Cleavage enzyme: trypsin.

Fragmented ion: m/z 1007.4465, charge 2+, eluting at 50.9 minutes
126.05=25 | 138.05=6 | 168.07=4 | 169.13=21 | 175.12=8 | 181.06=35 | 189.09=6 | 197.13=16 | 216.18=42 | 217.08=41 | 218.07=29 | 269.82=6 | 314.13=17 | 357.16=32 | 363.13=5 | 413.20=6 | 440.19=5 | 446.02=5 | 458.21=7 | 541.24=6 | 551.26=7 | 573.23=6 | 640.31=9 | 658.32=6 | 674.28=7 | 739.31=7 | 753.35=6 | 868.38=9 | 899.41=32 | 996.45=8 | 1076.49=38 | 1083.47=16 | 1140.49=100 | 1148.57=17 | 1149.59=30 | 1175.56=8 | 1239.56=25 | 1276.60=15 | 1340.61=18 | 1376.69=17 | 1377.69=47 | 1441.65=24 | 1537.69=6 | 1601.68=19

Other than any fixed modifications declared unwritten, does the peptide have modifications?
Yes (carbamidomethylation on C5 and oxidation on M17).

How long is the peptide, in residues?
It contains 19 residues.

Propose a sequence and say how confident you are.
SEPVC[Carbamidomethyl]TTVGSQDTTGAM[Oxidation]TR (99%)

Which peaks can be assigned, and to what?
169.13 is internal PV-CO, 175.12 is y1, 189.09 is a2, 197.13 is internal PV, 217.08 is b2, 314.13 is b3, 357.16 is internal PVC[Carbamidomethyl], 363.13 is internal C[Carbamidomethyl]TT, 413.20 is b4, 458.21 is internal PVC[Carbamidomethyl]T, 551.26 is y5, 573.23 is b5, 674.28 is b6, 753.35 is y7, 868.38 is y8, 899.41 is y17(2+), 996.45 is y9, 1076.49 is y11-CH4SO, 1083.47 is y10, 1140.49 is y11, 1175.56 is y12-CH4SO, 1239.56 is y12, 1276.60 is y13-CH4SO, 1340.61 is y13, 1441.65 is y14, 1537.69 is y15-CH4SO, 1601.68 is y15

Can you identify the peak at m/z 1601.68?
For m/z 1601.68, the assignment is y15: the last 15 residues (CTTVGSQDTTGAMTR), charge 1+.

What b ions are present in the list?
b2, b3, b4, b5 and b6.

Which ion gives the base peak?
m/z 1140.49 is labelled y11, which refers to the last 11 residues (GSQDTTGAMTR), charge 1+.

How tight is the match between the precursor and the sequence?
Compared with the calculated m/z (1007.4462), the error amounts to +0.3 ppm.